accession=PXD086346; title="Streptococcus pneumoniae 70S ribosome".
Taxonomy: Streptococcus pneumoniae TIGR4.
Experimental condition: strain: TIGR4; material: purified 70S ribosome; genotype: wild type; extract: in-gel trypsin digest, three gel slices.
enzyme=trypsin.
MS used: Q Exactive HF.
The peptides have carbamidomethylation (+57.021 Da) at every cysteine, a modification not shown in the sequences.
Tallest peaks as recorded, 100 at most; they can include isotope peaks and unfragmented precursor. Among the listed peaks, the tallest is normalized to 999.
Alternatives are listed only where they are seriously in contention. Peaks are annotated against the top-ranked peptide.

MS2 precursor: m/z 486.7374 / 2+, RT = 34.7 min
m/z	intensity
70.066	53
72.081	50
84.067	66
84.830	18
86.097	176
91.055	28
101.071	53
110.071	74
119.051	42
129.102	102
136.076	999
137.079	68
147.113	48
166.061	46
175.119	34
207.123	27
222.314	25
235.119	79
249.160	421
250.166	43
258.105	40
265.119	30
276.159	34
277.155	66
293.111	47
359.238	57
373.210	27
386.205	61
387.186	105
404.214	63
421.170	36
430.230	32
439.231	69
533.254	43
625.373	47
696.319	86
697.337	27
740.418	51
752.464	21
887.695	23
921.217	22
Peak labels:
- 147.113: y1
- 404.214: y3
- 533.254: y4
- 696.319: y5
- 277.155: b2
- 129.102: y1-H2O
- 386.205: y3-H2O
- 387.186: y3-NH3
- 249.160: a2
- 265.119: internal YE-CO
- 293.111: internal YE
- 421.170: internal YEQ
- 86.097: L/I immonium
- 101.071: Q immonium
- 136.076: Y immonium
- 137.079: Y immonium+i
- 250.166: a2+i
Putative peptide: YLYEQEK (prob. 0.99)
Modifications: none; Chemical formula: C45H65N9O15; Explained intensity: 71%; Cleavages seen: 4 of 6; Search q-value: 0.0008; Source protein: Uncharacterized protein (SP_2102, A0A0H2US49); Species: Streptococcus pneumoniae; Residues whose order the peaks leave open: Y1-L2, Q5-E6